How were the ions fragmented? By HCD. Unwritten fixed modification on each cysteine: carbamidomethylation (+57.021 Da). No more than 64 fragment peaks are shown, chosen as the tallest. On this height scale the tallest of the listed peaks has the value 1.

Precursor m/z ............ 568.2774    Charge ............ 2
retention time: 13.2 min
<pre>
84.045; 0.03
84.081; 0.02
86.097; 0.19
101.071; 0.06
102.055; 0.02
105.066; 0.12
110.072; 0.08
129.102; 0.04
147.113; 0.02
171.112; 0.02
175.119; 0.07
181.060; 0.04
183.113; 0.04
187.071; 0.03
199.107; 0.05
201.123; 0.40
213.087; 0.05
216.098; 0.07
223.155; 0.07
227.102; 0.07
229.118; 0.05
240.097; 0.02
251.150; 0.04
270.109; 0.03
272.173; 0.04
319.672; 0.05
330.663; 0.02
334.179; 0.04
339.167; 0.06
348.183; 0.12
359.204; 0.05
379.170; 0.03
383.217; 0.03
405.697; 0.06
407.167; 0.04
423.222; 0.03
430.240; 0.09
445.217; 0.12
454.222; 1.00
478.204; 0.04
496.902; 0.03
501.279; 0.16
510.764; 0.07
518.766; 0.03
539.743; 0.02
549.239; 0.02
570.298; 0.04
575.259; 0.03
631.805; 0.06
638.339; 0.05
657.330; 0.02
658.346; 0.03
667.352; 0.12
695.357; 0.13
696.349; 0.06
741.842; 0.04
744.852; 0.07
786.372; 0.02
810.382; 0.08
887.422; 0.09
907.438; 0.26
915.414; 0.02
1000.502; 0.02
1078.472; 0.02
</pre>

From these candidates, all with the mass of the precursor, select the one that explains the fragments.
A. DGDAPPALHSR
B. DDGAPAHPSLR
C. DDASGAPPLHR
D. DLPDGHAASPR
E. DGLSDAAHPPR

DLPDGHAASPR, listed as D. b and y ions matched: 2 for A, 2 for B, 2 for C, 15 for D and 3 for E.

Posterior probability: 99%
Fragment assignments:
Imm-L/I	86.097
Imm-H	110.072
y1	175.119
a2	201.123
int PD	213.087
b2	229.118
int PDG	270.109
y2	272.173
y6++	319.672
y7++	348.183
y3	359.204
y8++	405.697
int PDGH	407.167
y4	430.240
y9-H2O++	445.217
y9++	454.222
int PDGHA	478.204
y5	501.279
y10++	510.764
int PDGHAA	549.239
y6	638.339
y7	695.357
y8	810.382
y9	907.438